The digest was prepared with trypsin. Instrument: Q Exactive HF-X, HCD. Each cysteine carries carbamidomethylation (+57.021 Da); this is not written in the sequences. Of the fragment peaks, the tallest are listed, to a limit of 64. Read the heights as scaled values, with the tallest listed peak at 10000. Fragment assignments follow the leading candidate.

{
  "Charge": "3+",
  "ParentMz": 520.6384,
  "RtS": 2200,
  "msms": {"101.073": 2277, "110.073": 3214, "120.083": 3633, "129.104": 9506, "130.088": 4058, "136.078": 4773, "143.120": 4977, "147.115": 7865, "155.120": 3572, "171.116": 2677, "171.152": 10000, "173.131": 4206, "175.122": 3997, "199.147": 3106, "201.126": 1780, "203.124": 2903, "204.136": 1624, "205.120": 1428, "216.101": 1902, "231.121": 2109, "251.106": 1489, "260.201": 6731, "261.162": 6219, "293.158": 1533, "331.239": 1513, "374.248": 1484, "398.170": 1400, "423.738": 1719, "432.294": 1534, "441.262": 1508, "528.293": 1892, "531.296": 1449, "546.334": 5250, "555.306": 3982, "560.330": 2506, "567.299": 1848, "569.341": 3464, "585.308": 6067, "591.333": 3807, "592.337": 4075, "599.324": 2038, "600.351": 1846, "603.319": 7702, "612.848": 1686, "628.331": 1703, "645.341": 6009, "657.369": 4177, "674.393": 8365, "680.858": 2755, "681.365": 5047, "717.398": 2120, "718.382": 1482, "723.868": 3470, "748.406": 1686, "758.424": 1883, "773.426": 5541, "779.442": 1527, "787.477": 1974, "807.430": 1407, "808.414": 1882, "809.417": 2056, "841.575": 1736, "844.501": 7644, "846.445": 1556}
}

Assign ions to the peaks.
y1 147.115
y2 260.201
y3 331.239
y5 546.334
y6 674.393
y7 787.477
y8 844.501
b6 603.319
b8 773.426
y1-H2O 129.104
y1-NH3 130.088
y6-NH3 657.369
b6-H2O 585.308
b6-H2O(2+) 293.158
imm. Q 101.073

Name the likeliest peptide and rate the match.
KANTTSIGLQNTAIK - confident

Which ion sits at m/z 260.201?
For m/z 260.201, the assignment is y2: the last 2 residues (IK), charge 1+.

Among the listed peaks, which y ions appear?
y1, y2, y3, y5, y6, y7 and y8.

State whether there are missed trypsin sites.
Cleavage was missed after K1, for a total of 1.

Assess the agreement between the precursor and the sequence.
The error is +16.3 ppm, given a calculated m/z of 520.6299.